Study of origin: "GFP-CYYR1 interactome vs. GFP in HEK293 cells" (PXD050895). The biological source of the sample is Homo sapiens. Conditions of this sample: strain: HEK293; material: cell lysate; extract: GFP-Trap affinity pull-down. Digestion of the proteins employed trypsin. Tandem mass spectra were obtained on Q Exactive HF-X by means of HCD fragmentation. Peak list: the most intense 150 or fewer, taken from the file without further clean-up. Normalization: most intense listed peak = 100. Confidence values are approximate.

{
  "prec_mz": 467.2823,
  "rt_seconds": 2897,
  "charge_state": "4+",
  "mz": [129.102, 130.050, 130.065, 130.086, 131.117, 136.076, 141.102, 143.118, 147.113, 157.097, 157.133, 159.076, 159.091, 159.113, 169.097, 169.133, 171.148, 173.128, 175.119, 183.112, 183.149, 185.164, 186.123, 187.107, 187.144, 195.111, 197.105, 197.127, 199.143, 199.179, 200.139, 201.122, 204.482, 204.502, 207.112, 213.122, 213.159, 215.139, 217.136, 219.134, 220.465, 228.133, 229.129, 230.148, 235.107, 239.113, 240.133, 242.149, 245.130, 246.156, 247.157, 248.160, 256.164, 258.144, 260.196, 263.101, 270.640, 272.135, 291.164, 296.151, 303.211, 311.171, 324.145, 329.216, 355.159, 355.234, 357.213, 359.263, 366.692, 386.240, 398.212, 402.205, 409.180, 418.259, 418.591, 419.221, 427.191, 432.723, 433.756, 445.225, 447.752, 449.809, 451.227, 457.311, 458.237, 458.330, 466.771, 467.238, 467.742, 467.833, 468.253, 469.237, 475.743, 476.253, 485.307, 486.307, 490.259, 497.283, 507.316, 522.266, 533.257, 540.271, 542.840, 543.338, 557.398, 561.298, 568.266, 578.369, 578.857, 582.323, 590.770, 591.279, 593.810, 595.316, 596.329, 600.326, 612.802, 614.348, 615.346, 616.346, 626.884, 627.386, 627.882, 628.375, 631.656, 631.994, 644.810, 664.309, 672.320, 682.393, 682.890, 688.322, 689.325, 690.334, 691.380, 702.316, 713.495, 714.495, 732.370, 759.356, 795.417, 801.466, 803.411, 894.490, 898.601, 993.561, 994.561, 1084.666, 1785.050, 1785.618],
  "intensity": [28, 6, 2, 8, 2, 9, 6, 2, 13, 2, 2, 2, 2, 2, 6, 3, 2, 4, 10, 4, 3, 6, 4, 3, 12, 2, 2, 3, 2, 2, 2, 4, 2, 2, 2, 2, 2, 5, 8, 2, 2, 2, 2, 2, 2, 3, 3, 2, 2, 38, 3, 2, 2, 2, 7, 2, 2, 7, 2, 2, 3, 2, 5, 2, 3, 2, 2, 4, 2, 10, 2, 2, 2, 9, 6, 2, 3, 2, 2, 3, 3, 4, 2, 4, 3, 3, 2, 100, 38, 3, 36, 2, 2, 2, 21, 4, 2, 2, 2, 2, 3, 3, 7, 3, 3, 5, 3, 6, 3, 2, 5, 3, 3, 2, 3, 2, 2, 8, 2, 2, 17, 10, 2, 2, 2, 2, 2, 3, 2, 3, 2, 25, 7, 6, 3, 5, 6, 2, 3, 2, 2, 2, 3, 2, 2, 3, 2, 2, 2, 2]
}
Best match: KTVGVEPAADGKGVVVVIK [99%]
Mods: none
Formula: C84H148N22O25
Theoretical neutral mass: 1865.0986 Da
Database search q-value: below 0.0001
Protein: Large ribosomal subunit protein eL28 (RPL28, P46779)
Position in protein: 47-65
Protein's organism: Homo sapiens
Order not fixed by the main ion series: K1-T2, G11-K12, G13-V14
Labelled peaks: 147.113 = y1 +K, 260.196 = y2 +I, 359.263 = y3 +V, 458.330 = y4 +V, 557.398 = y5 +V, 713.495 = y7 +GV, 898.601 = y9 +GK, 449.809 = y9²⁺, 507.316 = y10²⁺ +D, 1084.666 = y11 +A, 542.840 = y11²⁺, 578.369 = y12²⁺ +A, 626.884 = y13²⁺ +P, 418.259 = y13³⁺, 230.148 = b2 +KT, 329.216 = b3 +V, 386.240 = b4 +G, 485.307 = b5 +V, 614.348 = b6 +E, 129.102 = y1-H2O, 130.086 = y1-NH3, 682.393 = y14-H2O²⁺, 213.122 = b2-NH3, 596.329 = b6-H2O, 475.743 = b10-H2O²⁺, 457.311 = a5, 240.133 = int(PAA), 256.164 = int(VGV), 258.144 = int(TVG), 355.159 = int(PAAD), 355.234 = int(GVVV), 357.213 = int(TVGV), 418.591 = y13³⁺ M+1, 486.307 = b5 M+1, 543.338 = y11²⁺ M+1, 615.346 = b6 M+1, 616.346 = b6 M+2, 627.386 = y13²⁺ M+1, 682.890 = y14-H2O²⁺ M+1, 714.495 = y7 M+1